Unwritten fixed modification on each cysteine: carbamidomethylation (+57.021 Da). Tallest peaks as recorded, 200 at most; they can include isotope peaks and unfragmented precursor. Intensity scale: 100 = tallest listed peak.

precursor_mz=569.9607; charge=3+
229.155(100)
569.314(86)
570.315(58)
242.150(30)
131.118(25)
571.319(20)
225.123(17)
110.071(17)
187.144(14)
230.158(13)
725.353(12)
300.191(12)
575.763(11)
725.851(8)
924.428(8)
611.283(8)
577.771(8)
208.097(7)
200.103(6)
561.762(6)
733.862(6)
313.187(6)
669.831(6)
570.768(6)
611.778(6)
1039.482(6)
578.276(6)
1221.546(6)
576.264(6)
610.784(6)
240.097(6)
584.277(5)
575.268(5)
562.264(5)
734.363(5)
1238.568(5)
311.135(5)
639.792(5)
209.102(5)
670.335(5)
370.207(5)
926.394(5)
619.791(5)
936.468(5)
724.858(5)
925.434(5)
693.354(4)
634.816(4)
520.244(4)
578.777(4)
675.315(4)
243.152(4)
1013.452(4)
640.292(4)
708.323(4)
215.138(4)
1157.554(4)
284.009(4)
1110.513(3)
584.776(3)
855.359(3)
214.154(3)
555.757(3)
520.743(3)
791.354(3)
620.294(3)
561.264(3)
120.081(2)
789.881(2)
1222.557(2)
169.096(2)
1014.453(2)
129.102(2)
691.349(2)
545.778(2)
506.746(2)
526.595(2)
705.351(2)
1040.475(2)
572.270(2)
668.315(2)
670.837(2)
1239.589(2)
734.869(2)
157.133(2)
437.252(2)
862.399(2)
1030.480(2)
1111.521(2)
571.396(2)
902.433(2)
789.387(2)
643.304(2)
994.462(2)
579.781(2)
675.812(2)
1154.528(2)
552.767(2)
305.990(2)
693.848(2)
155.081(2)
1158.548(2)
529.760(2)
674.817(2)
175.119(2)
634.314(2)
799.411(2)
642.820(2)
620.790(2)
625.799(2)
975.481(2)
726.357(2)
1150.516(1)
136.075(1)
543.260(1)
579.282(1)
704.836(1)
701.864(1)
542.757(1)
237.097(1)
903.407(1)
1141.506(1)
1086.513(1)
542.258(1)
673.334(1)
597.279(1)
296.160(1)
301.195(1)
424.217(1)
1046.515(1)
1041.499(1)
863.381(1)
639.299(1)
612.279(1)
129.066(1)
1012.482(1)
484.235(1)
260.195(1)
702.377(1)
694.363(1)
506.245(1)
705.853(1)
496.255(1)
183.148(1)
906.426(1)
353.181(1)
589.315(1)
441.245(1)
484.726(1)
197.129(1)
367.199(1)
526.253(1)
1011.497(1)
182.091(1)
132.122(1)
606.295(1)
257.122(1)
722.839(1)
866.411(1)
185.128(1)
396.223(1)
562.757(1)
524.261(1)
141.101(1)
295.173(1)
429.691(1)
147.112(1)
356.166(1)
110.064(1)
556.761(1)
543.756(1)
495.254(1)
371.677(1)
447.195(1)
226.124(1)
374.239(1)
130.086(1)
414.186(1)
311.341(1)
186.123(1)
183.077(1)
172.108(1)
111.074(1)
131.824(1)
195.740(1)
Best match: LQQAIAM(+15.99)HSQFHAPL, 99%
Matched intensity: 39%
Backbone bonds with an ion: 10 of 14
Source protein: Vacuolar protein sorting-associated protein 37A (VPS37A, Q8NEZ2)
Position in protein: 383-397
Measured neutral mass: 1706.860 Da
Residues whose order the peaks leave open: L1-Q2, S9-F11, P14-L15
Interpreted peaks: 110.071 -> imm H; 111.074 -> imm H 13C; 120.081 -> imm F; 141.101 -> int AP-28; 157.133 -> int AI-28; 169.096 -> int AP; 172.108 -> int QA-28; 185.128 -> int AI; 200.103 -> int QA; 209.102 -> int HA; 214.154 -> a2; 225.123 -> b2-17; 226.124 -> b2-17 13C; 229.155 -> y2; 230.158 -> y2 13C; 242.150 -> b2; 243.152 -> b2 13C; 257.122 -> int QQ; 300.191 -> y3; 301.195 -> y3 13C; 313.187 -> int QAI; 353.181 -> b3-17; 370.207 -> b3; 424.217 -> b4-17; 437.252 -> y4; 441.245 -> b4; 542.258 -> y9^2; 542.757 -> y9^2 13C; 543.260 -> y9^2 13C2; 577.771 -> y10^2; 578.276 -> y10^2 13C; 578.777 -> y10^2 13C2; 579.282 -> y10^2 13C3; 625.799 -> y11-17^2; 634.314 -> y11^2; 669.831 -> y12^2; 670.335 -> y12^2 13C; 670.837 -> y12^2 13C2; 701.864 -> y13-64^2; 704.836 -> b12^2; 724.858 -> y13-18^2; 725.353 -> y13-17^2; 725.851 -> y13-17^2 13C; 726.357 -> y13-17^2 13C2; 733.862 -> y13^2; 734.363 -> y13^2 13C; 734.869 -> y13^2 13C2; 789.387 -> y14-17^2; 799.411 -> y7; 936.468 -> y8; 1154.528 -> y10

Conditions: Sample from Homo sapiens. Spectra were acquired by HCD fragmentation.